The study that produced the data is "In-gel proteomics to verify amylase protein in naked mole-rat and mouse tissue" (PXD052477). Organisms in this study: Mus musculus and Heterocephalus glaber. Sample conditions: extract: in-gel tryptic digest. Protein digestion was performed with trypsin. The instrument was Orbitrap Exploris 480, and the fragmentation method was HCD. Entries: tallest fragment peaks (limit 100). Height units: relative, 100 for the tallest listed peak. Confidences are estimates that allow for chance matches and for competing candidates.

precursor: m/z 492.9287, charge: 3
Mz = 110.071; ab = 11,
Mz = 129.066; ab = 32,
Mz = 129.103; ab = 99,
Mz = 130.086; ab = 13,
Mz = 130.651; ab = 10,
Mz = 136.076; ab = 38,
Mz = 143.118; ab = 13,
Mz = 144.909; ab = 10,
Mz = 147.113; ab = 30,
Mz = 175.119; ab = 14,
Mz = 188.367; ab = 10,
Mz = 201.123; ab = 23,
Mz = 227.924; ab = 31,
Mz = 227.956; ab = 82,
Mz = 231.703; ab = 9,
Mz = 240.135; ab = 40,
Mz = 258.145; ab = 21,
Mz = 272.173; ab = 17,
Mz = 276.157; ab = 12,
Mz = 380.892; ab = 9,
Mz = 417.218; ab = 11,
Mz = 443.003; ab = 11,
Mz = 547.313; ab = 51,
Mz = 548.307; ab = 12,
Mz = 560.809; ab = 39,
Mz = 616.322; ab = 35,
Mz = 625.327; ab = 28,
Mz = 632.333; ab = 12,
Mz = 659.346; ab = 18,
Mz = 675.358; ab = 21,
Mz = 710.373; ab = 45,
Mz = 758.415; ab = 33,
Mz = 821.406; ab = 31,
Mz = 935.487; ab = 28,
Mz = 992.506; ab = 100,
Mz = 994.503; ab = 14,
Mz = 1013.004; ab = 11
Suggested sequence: GAVEKGPQYGTLEK
Match confidence: near certain, 99%
Chemical formula: C65H105N17O22; Mass error: +1.5 ppm; Explained intensity: 60%; Backbone bonds with an ion: 9 of 13; Neutral mass: 1475.764 Da
Labelled peaks:
m/z 129.066: b2+
m/z 129.103: y1-H2O+
m/z 130.086: y1-NH3+
m/z 136.076: imm(Y)
m/z 147.113: y1+
m/z 258.145: y2-H2O+
m/z 276.157: y2+
m/z 417.218: y11+++
m/z 547.313: y5+
m/z 560.809: y10++
m/z 616.322: y11-H2O++
m/z 625.327: y11++
m/z 710.373: y6+
m/z 821.406: y7-NH3+
m/z 935.487: y8+
m/z 992.506: y9+